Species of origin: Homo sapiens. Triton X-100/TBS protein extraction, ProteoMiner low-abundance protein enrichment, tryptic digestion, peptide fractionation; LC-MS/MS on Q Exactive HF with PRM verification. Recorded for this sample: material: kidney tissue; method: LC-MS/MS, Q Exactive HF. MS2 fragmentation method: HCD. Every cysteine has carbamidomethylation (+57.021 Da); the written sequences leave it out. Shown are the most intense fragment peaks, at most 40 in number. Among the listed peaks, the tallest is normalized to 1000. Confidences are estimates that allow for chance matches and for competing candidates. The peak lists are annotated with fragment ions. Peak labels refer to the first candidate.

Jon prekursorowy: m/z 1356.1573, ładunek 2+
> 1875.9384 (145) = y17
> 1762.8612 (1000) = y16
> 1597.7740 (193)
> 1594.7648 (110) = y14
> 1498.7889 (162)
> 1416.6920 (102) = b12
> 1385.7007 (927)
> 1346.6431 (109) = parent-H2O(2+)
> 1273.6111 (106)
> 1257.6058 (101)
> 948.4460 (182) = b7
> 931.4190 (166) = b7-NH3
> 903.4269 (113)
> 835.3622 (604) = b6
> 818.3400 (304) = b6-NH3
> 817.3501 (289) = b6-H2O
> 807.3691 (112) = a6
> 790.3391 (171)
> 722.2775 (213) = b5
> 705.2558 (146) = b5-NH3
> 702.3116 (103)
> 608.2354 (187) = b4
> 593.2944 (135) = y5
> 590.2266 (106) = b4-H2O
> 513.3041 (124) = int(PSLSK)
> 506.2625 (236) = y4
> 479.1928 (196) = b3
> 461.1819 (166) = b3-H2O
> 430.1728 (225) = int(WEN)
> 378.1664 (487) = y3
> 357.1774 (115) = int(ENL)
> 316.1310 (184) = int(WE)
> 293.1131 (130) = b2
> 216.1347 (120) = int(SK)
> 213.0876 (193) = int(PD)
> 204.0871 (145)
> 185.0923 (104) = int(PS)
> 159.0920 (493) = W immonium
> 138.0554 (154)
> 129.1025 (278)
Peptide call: EYWENLLPASGRPFCPSLSKPDF isolated at M+1, 90%
PTMs: only the fixed ones | Bond coverage: 11 of 22 | Protein's organism: Homo sapiens